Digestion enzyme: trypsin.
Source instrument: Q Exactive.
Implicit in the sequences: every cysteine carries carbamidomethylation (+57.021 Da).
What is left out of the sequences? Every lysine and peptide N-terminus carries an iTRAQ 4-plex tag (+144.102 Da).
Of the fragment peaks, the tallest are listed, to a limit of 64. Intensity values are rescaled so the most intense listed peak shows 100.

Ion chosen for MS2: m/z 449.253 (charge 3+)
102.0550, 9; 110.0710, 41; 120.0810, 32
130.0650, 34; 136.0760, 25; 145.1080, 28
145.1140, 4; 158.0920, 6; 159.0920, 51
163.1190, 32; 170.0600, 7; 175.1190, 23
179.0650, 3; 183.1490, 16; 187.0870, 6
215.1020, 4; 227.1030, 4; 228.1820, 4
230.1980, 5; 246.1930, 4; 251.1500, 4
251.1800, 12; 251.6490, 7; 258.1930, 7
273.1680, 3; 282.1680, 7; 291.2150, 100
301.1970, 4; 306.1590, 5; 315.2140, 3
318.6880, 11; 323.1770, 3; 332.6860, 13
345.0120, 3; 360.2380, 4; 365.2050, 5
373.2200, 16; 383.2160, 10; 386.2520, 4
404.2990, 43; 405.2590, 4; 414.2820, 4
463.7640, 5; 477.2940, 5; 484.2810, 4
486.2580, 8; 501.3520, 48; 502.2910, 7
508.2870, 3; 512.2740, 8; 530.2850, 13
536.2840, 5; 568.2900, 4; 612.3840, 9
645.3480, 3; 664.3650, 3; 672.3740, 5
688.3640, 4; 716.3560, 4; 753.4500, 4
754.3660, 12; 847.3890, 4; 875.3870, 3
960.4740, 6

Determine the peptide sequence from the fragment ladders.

A neutral mass of 1344.737 Da follows from the precursor at m/z 449.253 with charge 3+.

y ladder from the C-terminus, baseline water + proton = 19.018:
y1 291.2150: +272.1972 = K(+144.10)
y2 404.2990: +113.0840 = L/I
y3 501.3520: +97.0530 = P
MH+ minus the last y ion: 844.39 = a stretch that the mass alone does not identify

b series, read from the N-terminus, starting from a proton (1.007):
b1 282.1680: +281.1607 = H with the terminal +144.10
b2 383.2160: +101.0480 = T
b3 530.2850: +147.0690 = F

Given the precursor mass, the b ion at 530.2850 and the y ion at 501.3520 break bonds that are 315.11 apart: tentatively E + W, order unknown

That gives HTF[gap 315.11]PLK; these steps do not settle the rest. L is written for L/I.

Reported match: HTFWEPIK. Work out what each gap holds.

- WE: calculated 315.122, observed 315.11
Calculated mass 1344.743 Da; observed 1344.737 Da.

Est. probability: 0.99
Ions assigned:
291.22  y1
159.09  imm. W
501.35  y3
404.30  y2
110.07  imm. H
120.08  imm. F
145.11  intact tag
530.29  b3
251.18  y3++
383.22  b2
102.06  imm. E
612.38  y4-H2O
512.27  b3-H2O
502.29  a3
282.17  b1
365.21  b2-H2O
227.10  internal-EP